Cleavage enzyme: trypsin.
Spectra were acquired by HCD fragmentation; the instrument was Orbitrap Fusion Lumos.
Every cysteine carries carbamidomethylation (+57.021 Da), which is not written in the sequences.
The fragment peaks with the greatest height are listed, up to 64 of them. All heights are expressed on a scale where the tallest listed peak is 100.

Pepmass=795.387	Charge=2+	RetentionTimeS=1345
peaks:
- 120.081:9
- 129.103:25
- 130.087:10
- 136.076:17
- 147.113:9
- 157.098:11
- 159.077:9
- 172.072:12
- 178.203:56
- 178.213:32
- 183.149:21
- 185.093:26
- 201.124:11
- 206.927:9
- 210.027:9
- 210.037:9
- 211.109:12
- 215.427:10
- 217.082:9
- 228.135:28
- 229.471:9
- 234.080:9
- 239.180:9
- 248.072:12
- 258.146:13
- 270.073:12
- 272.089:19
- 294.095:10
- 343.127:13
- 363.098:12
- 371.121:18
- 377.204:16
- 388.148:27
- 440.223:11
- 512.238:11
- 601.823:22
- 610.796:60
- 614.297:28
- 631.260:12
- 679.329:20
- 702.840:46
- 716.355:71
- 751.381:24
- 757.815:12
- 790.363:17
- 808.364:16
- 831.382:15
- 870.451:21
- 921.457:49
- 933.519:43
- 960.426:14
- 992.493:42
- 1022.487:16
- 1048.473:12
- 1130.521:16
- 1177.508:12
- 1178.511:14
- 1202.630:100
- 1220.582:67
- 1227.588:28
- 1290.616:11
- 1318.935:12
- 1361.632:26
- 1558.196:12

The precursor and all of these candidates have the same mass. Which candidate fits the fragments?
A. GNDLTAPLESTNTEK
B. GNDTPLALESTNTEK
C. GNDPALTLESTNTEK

GNDTPLALESTNTEK (B).

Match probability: 99%
Annotation: {"147.113": "y1 +K", "377.204": "y3 +TE", "679.329": "y6 +STN", "808.364": "y7 +E", "921.457": "y8 +L", "992.493": "y9 +A", "1202.630": "y11 +PL", "601.823": "y11 2+", "172.072": "b2 +GN", "388.148": "b4 +DT", "129.103": "y1-H2O", "130.087": "y1-NH3", "258.146": "y2-H2O", "790.363": "y7-H2O", "270.073": "b3-NH3", "371.121": "b4-NH3"}